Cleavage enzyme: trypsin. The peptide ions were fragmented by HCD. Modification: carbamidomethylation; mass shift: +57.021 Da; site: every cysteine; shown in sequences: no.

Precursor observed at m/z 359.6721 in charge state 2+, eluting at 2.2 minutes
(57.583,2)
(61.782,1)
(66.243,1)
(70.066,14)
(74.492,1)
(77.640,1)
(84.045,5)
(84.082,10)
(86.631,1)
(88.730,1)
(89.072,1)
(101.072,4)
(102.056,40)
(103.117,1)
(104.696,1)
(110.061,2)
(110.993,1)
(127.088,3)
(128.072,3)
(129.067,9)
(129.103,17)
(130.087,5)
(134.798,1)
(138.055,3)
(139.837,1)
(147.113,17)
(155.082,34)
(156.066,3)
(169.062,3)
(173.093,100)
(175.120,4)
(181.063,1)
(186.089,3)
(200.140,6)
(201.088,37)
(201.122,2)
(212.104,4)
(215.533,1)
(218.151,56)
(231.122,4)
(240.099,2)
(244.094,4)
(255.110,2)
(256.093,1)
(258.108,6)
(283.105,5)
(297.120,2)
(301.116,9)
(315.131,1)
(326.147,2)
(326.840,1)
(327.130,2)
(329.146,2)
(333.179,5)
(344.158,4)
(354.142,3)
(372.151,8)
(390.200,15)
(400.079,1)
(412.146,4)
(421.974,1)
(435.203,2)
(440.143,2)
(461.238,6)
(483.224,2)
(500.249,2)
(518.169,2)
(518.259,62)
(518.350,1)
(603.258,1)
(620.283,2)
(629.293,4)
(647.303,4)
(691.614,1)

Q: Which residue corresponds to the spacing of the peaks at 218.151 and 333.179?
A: The interval measures 115.028 and matches aspartate (D), residue mass 115.027.

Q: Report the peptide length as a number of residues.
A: 8 residues.

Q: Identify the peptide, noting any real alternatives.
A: AEGAGDAK (very strong, 99%)

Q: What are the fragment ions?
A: 84.045 (immonium E-18), 84.082 (immonium K-17), 101.072 (internal-GA-28), 102.056 (immonium E), 129.067 (internal-GA), 129.103 (y1-18), 130.087 (y1-17), 147.113 (y1), 173.093 (a2), 186.089 (internal-GAG), 200.140 (y2-18), 201.088 (b2), 201.122 (y2-17), 218.151 (y2), 231.122 (y5^2+), 240.099 (b3-18), 244.094 (internal-AGD), 258.108 (b3), 301.116 (internal-GAGD), 315.131 (internal-EGAG), 329.146 (b4), 333.179 (y3), 390.200 (y4), 461.238 (y5), 500.249 (y6-18), 518.259 (y6), 629.293 (y7-18), 647.303 (y7)

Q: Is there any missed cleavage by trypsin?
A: No, none.

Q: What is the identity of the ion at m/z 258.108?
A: Peak at m/z 258.108, assigned b3: the first 3 residues (AEG), charge 1+.

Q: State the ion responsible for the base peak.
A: The signal at m/z 173.093 corresponds to a2, namely the first 2 residues (AE), charge 1+, minus CO.

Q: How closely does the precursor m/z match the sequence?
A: The calculated m/z equals 359.6719; accordingly, the error equals +0.4 ppm.